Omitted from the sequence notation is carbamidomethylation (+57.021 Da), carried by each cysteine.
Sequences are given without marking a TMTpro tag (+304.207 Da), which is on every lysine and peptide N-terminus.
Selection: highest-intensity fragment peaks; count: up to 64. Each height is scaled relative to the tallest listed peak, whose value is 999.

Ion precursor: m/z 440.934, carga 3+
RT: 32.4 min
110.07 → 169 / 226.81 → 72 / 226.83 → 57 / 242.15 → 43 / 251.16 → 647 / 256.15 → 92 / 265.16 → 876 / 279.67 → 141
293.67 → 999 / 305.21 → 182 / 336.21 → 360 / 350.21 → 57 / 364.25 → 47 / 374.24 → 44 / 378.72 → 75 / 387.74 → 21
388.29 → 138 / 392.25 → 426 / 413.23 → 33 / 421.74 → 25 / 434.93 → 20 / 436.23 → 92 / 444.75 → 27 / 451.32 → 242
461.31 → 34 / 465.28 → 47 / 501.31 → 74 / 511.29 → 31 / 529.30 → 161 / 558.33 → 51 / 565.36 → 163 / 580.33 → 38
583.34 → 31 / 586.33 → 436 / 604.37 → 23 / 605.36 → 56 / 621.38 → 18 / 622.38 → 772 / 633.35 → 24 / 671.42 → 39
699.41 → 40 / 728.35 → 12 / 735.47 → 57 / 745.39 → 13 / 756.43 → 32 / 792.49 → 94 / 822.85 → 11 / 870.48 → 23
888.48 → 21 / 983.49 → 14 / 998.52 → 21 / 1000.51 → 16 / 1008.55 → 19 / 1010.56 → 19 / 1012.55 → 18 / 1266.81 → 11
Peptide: SHGIGNK
Confidence in the match: high
Other candidates: none close
Modified residues: only the fixed ones | Formula: C45[13C]14H99N13[15N]4O16 | Calculated monoisotopic mass: 1319.7807 Da | Explained intensity: 72% | Bond coverage: 6 of 6 | Protein match: Uncharacterized protein (Bd1935, Q6MLS1) | Organism: Bdellovibrio bacteriovorus
Interpreted peaks: 293.67 b3^2 | 265.16 b2^2 | 622.38 y3 | 586.33 b3 | 392.25 b1 | 451.32 y1 | 305.21 cleaved tag | 110.07 immonium H | 565.36 y2 | 529.30 b2 | 792.49 y5 | 256.15 b2-H2O^2 | 378.72 b5^2 | 501.31 a2 | 350.21 b4^2 | 735.47 y4 | 605.36 y3-NH3 | 558.33 a3 | 364.25 a1 | 465.28 y6^2 | 699.41 b4 | 671.42 a4 | 756.43 b5 | 511.29 b2-H2O | 870.48 b6 | 604.37 y3-H2O | 434.93 precursor-H2O^3

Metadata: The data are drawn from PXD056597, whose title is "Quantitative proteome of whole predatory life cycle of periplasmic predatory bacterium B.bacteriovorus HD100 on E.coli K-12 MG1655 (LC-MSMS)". The analysed material came from Bdellovibrio bacteriovorus HD100. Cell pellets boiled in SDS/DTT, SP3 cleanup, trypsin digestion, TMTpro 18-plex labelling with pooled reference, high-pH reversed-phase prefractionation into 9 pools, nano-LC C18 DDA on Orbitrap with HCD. The sample: strain: HD100 and K-12 MG1655; material: cell pellet; genotype: wild type; medium: Ca/HEPES buffer. The protein sample was treated with trypsin for digestion. Run on Orbitrap Fusion Lumos.